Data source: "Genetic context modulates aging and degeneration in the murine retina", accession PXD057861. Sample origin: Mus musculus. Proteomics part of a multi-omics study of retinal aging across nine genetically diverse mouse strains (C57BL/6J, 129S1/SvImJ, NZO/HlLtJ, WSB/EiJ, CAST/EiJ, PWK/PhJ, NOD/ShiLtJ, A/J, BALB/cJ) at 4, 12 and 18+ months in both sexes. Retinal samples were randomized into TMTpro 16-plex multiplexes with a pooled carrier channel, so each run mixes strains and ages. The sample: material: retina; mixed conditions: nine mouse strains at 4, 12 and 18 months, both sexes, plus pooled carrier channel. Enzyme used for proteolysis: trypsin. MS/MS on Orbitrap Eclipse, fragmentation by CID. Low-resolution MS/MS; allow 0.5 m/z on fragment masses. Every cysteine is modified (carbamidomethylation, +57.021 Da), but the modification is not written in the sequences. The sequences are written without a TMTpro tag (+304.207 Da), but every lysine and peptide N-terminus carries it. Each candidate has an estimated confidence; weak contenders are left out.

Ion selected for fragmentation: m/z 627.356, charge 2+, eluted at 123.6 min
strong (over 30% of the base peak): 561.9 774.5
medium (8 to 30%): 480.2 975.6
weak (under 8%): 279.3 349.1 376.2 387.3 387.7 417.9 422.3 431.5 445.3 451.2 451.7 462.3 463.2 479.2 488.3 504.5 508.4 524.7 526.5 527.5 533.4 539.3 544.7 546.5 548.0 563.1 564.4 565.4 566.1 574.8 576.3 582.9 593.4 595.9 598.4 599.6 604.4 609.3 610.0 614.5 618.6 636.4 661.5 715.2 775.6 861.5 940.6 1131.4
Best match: GGELISNFI, secure
Matched intensity: 31%
Protein: Phosducin (Pdc, Q9QW08)
Location: 192-200
Organism: Mus musculus
Termini: one end was not made by the enzyme
Order not shown by the fragments: G1-L4, F8-I9
Explained peaks: {"774.5": "b5", "480.2": "y4", "975.6": "b7", "618.6": "precursor-H2O²⁺", "463.2": "y4-NH3", "661.5": "b4", "279.3": "y2", "861.5": "b6", "593.4": "y5", "775.6": "b5 M+1"}